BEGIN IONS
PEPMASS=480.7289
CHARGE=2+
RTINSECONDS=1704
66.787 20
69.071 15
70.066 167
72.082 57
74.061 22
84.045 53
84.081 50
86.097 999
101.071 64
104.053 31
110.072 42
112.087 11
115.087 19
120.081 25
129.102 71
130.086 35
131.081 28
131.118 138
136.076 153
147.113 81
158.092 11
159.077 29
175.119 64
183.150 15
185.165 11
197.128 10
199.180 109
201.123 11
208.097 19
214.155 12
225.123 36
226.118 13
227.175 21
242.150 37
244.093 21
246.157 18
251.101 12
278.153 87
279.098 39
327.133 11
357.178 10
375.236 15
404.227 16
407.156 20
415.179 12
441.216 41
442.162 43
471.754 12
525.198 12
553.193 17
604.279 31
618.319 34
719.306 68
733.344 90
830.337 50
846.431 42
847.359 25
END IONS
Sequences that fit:
- LQDYYMK: 99%
Matched intensity: 65%
Backbone bonds with an ion: 6 of 6
Protein match: NADH dehydrogenase I, G subunit (MXAN_2728, Q1D8S8)
Protein positions: 98-104
Species: Myxococcus xanthus
Order not shown by the fragments: none
Peak labels:
immonium L/I 86.10
immonium Y 136.08
y2 278.15
y1 147.11
y1-H2O 129.10
y5 719.31
immonium Q 101.07
immonium Q-NH3 84.05
immonium K-NH3 84.08
y6-NH3 830.34
DYY internal 442.16
y3 441.22
DY internal 279.10
b2 242.15
b2-NH3 225.12
y1-NH3 130.09
y4 604.28
immonium M 104.05
y6 847.36
QD internal 244.09
QDY internal 407.16
a2 214.16
DY-CO internal 251.10
y6-H2O++ 415.18
YY internal 327.13
b3 357.18
Further peaks fit a co-eluting peptide: ILDNESLR (2+, m/z 480.26): y1 175.12, b2 227.18, y3 375.24, y5 618.32, y6 733.34, y7 846.43

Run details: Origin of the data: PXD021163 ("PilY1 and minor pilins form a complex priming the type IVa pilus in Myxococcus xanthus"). Origin (species): Myxococcus xanthus DK 1622. Experimental condition: strain: DK1622 derivative. The protein sample was treated with trypsin for digestion. The data come from Q Exactive.